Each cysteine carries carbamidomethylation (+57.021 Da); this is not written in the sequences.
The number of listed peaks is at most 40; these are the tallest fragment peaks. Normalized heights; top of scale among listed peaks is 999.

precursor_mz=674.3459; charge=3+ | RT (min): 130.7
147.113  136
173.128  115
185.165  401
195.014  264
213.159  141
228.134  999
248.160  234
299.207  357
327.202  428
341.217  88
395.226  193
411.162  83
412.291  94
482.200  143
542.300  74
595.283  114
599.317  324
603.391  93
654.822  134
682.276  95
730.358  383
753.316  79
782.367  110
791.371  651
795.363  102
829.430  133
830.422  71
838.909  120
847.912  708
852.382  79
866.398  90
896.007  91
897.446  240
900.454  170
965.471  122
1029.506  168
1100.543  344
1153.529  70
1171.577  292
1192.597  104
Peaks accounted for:
- y1, 147.113
- y2, 248.160
- y3, 395.226
- y4, 542.300
- y5, 599.317
- y6, 730.358
- y7, 829.430
- y9, 1029.506
- y10, 1100.543
- y11, 1171.577
- y12^2, 654.822
- y15^2, 791.371
- y16^2, 847.912
- y17^2, 897.446
- b3, 228.134
- b4, 327.202
- b13, 1192.597
- y15-18^2, 782.367
- y16-18^2, 838.909
- a4, 299.207
- LV-28 internal, 185.165
- LV internal, 213.159
- GTDH internal, 411.162
Interpretation: GGLVIGTDHAAEAVMGFFTK
How sure: firm, 99%
Lower-ranked matches: n/a
Modifications: none
Intensity explained: 78%
Cleavages seen: 14 of 19
Protein: NH(3)-dependent NAD(+) synthetase (nadE, Q9HUP3)
Location: 161-180
Order not shown by the fragments: G1-L3, G6-D8, E12-A13

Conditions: This one is from Pseudomonas aeruginosa PAO1. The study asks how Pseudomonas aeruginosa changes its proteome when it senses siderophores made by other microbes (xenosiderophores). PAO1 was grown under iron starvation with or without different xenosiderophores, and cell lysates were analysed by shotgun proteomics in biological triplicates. The protease here was trypsin. Spectrometer: Q Exactive.